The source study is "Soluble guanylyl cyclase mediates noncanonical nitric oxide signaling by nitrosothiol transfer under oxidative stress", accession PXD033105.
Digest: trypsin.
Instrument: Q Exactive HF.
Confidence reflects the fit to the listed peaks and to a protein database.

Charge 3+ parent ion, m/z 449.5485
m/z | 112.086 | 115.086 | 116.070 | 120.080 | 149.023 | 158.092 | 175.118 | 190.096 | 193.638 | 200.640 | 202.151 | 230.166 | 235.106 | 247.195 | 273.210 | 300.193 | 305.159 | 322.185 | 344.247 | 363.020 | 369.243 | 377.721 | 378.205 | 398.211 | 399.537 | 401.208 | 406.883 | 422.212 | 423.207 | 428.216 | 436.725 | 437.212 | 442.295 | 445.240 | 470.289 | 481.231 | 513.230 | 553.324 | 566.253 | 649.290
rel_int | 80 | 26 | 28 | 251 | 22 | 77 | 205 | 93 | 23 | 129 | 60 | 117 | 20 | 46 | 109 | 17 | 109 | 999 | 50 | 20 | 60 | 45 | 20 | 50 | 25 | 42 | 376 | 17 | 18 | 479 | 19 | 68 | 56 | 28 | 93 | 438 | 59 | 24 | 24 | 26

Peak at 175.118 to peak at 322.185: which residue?
A difference of 147.067 is observed; it matches phenylalanine (F), residue mass 147.068.

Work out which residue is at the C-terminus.
The residue is arginine (R).

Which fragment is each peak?
112.09: imm(R-NH3), 120.08: imm(F), 158.09: y1-NH3, 175.12: y1, 193.64: b1(2+), 305.16: y2-NH3, 322.19: y2, 428.22: precursor-CH4SO(3+), 437.21: y3, 470.29: b2-NH3, 513.23: b6(2+), 566.25: y4, 649.29: y5-CH4SO

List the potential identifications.
(tmt)-RTM(ox)M(ox)EDFR (prob. 99%)

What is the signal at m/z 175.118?
Peak m/z 175.118 -> y1: the last residue (R), charge 1+.

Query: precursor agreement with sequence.
Error in ppm: -6.3 (calculated m/z 449.5513).